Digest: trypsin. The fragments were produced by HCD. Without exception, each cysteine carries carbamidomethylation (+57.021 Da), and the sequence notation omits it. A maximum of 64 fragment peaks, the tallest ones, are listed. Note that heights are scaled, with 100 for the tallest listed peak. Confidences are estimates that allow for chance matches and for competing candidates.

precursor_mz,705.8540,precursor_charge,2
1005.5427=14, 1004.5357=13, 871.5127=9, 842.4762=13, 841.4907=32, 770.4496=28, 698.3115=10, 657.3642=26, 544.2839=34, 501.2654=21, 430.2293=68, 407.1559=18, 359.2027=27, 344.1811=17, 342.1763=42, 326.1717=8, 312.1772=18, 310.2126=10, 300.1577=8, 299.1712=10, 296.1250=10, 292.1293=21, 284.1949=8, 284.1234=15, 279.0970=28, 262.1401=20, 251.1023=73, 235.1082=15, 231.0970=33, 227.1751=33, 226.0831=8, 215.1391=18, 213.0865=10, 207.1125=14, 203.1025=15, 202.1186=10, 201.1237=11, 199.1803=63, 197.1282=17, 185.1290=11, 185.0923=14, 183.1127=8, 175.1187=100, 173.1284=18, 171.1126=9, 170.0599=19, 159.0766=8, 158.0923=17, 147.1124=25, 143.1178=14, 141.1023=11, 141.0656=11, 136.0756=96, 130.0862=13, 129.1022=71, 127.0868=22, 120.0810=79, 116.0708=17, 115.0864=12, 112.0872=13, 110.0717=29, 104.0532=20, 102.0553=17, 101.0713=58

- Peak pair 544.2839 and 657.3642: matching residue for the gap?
  That is a gap of 113.0803, so it matches leucine or isoleucine (L/I) (residue mass 113.0841).

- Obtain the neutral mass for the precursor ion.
  1409.693 Da, which is the difference m/z − 1.00728 multiplied by 2.

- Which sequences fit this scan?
  DYQYALIGQPSR
Reliability: near certain

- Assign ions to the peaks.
  - y1, 175.1187
- y3, 359.2027
- y5, 544.2839
- y6, 657.3642
- y7, 770.4496
- y8, 841.4907
- b2, 279.0970
- b3, 407.1559
- y1-NH3, 158.0923
- y3-NH3, 342.1763
- a2, 251.1023
- int. LIG, 284.1949
- int. IGQ, 299.1712
- imm(Q), 101.0713
- imm(R-NH3), 112.0872
- imm(Y), 136.0756